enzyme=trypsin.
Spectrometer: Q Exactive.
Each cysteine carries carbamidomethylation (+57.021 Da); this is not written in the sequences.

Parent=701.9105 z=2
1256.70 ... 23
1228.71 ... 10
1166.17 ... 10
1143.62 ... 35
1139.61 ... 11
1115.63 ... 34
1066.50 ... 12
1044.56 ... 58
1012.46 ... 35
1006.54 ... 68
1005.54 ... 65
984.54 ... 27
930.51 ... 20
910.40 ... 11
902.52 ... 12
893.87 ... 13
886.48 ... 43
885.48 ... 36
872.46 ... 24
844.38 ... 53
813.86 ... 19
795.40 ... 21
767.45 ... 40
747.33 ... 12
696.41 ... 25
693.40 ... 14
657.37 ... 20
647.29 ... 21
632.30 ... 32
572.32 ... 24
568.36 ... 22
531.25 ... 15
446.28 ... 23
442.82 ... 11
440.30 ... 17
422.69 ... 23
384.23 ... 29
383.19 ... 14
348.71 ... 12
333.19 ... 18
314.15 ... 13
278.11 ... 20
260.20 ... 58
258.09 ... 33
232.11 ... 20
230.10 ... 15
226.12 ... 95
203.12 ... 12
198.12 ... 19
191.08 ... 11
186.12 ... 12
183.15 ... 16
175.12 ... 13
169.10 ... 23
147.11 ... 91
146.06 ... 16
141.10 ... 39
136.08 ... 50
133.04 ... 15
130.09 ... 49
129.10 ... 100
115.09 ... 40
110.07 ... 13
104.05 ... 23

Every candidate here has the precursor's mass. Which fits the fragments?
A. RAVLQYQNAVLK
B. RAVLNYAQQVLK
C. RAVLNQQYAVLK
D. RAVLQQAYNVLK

It's D: RAVLQQAYNVLK.

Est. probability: 99%
Identified fragments:
129.10,y(1)-H2O
130.09,y(1)-NH3
136.08,imm(Y)
147.11,y(1)
260.20,y(2)
348.71,b(6)++
384.23,b(7)++
440.30,b(4)
568.36,b(5)
572.32,b(10)++
693.40,p-NH3++
696.41,b(6)
767.45,b(7)
902.52,a(8)
930.51,b(8)
1044.56,b(9)
1115.63,a(10)
1143.62,b(10)
1228.71,a(11)
1256.70,b(11)